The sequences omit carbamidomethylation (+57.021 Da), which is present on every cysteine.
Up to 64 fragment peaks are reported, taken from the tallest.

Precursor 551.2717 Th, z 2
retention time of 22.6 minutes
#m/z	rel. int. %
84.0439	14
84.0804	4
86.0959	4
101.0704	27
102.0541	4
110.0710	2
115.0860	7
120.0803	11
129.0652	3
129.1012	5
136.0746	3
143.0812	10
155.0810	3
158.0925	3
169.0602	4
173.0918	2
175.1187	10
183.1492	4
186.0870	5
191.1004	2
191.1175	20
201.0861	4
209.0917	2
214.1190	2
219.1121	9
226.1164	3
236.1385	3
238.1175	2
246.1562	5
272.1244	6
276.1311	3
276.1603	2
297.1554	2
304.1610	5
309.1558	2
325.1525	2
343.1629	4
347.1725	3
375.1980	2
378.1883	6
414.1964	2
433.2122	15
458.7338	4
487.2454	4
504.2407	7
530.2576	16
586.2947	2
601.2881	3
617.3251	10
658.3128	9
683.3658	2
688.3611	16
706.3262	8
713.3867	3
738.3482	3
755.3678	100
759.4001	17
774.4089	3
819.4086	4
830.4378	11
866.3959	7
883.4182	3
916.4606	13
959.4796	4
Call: AFQPGAPEER - very high
Modifications: none
Elemental formula: C48H72N14O16
Calculated mass: 1100.5251 Da
Precursor error: +3.4 ppm
Bonds covered: 7 of 9
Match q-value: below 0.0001
Protein match: Uncharacterized protein (TGME49_275990, S8GTN7)
Position in protein: 574-583
Protein's organism: Toxoplasma gondii
Measured neutral mass: 1100.529 Da
Stretches of unproven order: A1-F2, P7-E8
Annotated peaks:
m/z 175.1187: y1
m/z 304.1610: y2
m/z 530.2576: y4
m/z 601.2881: y5
m/z 658.3128: y6
m/z 755.3678: y7
m/z 378.1883: y7++
m/z 883.4182: y8
m/z 219.1121: b2
m/z 347.1725: b3
m/z 158.0925: y1-NH3
m/z 738.3482: y7-NH3
m/z 866.3959: y8-NH3
m/z 191.1175: a2
m/z 129.0652: int(GA)
m/z 155.0810: int(PG)
m/z 226.1164: int(QP)
m/z 84.0439: Imm-E-H2O
m/z 101.0704: Imm-Q
m/z 102.0541: Imm-E
m/z 120.0803: Imm-F

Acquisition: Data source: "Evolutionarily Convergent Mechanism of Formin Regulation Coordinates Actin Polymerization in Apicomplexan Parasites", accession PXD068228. Material from Toxoplasma gondii ME49 was analysed. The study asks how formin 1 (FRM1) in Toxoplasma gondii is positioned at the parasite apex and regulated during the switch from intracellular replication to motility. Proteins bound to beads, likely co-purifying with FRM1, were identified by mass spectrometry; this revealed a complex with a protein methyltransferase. Sample conditions: strain: ME49; extract: in-gel tryptic digest. The peptides come from proteins digested with trypsin. Spectra from Orbitrap Eclipse.